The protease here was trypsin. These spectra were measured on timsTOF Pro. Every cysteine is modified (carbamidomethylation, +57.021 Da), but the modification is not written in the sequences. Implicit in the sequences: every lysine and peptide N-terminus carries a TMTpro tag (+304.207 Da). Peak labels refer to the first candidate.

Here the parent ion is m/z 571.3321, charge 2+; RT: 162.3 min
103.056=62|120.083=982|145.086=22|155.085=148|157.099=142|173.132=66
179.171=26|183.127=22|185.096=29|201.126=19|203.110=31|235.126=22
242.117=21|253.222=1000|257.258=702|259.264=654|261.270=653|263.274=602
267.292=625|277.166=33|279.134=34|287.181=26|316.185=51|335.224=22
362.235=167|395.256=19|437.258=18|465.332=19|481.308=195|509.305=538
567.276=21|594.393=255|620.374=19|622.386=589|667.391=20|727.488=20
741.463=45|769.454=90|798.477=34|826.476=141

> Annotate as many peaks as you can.
622.386 = b3, 509.305 = b2, 594.393 = a3, 481.308 = a2, 362.235 = b1, 826.476 = b5, 769.454 = b4, 316.185 = y3, 741.463 = a4, 798.477 = a5

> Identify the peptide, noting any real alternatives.
GFLFGPSL
Match confidence: 95%

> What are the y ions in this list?
y3.

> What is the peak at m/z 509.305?
mz=509.305; ion=b2; description=the first 2 residues (GF), charge 1+